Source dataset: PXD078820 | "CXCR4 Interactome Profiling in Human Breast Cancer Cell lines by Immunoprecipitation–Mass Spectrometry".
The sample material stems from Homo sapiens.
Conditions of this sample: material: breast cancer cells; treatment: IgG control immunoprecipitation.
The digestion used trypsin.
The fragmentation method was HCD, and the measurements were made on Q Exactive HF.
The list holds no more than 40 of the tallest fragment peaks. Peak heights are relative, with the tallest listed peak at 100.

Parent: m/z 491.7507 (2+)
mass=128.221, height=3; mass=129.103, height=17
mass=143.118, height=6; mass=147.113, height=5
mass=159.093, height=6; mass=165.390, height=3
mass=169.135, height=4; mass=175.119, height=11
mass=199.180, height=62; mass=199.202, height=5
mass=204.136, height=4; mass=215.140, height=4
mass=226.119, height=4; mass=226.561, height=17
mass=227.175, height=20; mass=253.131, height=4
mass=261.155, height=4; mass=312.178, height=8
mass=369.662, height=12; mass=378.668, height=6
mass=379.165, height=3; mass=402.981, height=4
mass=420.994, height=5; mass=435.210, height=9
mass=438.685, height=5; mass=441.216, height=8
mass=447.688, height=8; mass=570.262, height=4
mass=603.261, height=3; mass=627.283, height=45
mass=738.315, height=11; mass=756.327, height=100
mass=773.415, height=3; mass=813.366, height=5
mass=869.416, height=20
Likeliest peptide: LLEGEEHR (near certain)
Chemical formula: C41H67N13O15
Monoisotopic mass: 981.4880 Da
Precursor mass error: -1.1 ppm
Bonds covered: 7 of 7
Observed mass: 981.487 Da
Order not fixed by the main ion series: none
Annotation: 756.33 y6; 199.18 a2; 627.28 y5; 869.42 y7; 227.18 b2; 369.66 y6-H2O++; 175.12 y1; 738.32 y6-H2O; 435.21 y7++; 312.18 y2; 441.22 y3; 378.67 y6++; 570.26 y4